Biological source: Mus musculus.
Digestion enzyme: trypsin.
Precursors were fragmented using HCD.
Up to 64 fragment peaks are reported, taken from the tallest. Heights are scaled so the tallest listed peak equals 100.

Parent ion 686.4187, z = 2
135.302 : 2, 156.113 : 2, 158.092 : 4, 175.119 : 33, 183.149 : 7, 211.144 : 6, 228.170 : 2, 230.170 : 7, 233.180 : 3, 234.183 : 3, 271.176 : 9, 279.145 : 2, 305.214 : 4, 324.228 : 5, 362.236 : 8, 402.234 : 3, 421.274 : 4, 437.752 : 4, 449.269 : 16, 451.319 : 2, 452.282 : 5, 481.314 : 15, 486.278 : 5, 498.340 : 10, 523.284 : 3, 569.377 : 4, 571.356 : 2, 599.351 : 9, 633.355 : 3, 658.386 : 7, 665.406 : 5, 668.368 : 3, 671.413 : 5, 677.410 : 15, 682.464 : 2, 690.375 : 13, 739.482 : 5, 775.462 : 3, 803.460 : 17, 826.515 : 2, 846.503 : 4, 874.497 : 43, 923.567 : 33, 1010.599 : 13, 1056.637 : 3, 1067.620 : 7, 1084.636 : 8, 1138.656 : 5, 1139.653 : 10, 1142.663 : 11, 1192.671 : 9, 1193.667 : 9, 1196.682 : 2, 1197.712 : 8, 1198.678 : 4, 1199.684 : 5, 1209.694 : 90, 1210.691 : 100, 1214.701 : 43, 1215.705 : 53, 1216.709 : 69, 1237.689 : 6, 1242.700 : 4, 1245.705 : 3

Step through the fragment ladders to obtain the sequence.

Neutral mass 1370.823 Da (precursor m/z 686.4187, 2+).

Take water plus a proton (19.018) as the start and read the y series from the C-terminus:
y1 175.119: +156.101 = R
y? 498.340: +323.221 = a gap, left open
y? 569.377: +71.037 = A
y? 682.464: +113.087 = L/I
y? 739.482: +57.018 = G
y? 826.515: +87.033 = S
y? 923.567: +97.052 = P
y? 1010.599: +87.032 = S
Intact peptide (MH+) less the final y ion: 361.23 = G with the terminal +304.21

b ions: N-terminus first, starting mass one proton (1.007):
b1 362.236: +361.229 = G with the terminal +304.21
b2 449.269: +87.033 = S
b4 633.355: +184.086 = a gap consistent with P + S
b5 690.375: +57.020 = G
b6 803.460: +113.085 = L/I
b7 874.497: +71.037 = A
b9 1084.636: +210.139 = a gap consistent with L/I + P
b10 1197.712: +113.076 = L/I
From the final b ion to the full peptide (MH+, water subtracted): 156.11 = R

Partial sequence: [TMTpro]-GSPSGLA[210.139]LR. Read L as L or I.

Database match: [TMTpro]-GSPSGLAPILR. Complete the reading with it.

210.139: PI, 210.137 by calculation
Calculated mass 1370.821 Da; observed 1370.823 Da.

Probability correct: 0.99
Annotation:
b7	874.497
y1	175.119
y9	923.567
b6	803.460
b2	449.269
y4-NH3	481.314
precursor-H2O^2+	677.410
y10	1010.599
b5	690.375
y4	498.340
y2-NH3	271.176
b9	1084.636
b1	362.236
b10	1197.712
internal-PIL	324.228
y7	739.482
a2	421.274
y1-NH3	158.092
y5	569.377
whole tag	305.214
a7	846.503
a6	775.462
b4	633.355
internal-PSGLAP	523.284
a9	1056.637
y6	682.464
y8	826.515